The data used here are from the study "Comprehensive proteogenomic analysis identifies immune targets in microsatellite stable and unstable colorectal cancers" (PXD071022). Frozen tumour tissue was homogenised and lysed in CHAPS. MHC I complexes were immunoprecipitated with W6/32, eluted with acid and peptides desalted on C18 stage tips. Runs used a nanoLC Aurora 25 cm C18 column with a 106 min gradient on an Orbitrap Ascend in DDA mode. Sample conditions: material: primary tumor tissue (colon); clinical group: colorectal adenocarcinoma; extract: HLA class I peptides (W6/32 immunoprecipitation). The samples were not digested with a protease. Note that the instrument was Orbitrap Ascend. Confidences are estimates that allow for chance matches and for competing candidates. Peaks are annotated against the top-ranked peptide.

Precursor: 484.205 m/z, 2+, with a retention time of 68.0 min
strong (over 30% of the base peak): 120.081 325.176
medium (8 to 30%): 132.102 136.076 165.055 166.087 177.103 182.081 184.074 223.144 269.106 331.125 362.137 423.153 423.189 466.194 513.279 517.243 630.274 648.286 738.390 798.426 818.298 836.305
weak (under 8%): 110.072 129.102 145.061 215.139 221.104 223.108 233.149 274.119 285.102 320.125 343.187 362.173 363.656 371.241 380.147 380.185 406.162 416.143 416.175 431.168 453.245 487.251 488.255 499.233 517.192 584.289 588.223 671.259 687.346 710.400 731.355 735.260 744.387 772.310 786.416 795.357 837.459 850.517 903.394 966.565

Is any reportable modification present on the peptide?
The answer is yes: oxidation on M6.

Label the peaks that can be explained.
[(110.072, "imm. H"), (120.081, "imm. F"), (132.102, "y1+"), (145.061, "a2+"), (215.139, "y2-H2O+"), (233.149, "y2+"), (320.125, "b3+"), (362.173, "y3-H2O+"), (380.185, "y3+"), (416.143, "internal MHM[Oxidation]"), (416.175, "internal FMH"), (453.245, "y4-CH4SO+"), (499.233, "y4-H2O+"), (517.192, "internal MHM[Oxidation]T"), (517.243, "y4+"), (584.289, "y5-CH4SO+"), (588.223, "b5+"), (630.274, "y5-H2O+"), (648.286, "y5+"), (671.259, "b6-CH4SO+"), (731.355, "y6-CH4SO+"), (735.260, "b6+"), (772.310, "b7-CH4SO+"), (795.357, "y6+"), (818.298, "b7-H2O+"), (836.305, "b7+")]

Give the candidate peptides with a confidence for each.
1. DGFMHM[Oxidation]TL (prob. 99%)

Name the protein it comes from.
Aldehyde dehydrogenase family 3 member B1 (ALDH3B1, P43353), residues 390 to 397.

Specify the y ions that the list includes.
y1, y2, y3, y4, y5 and y6.

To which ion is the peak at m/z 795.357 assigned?
The peak at m/z 795.357 belongs to y6+, i.e. the last 6 residues (FMHMTL), charge 1+.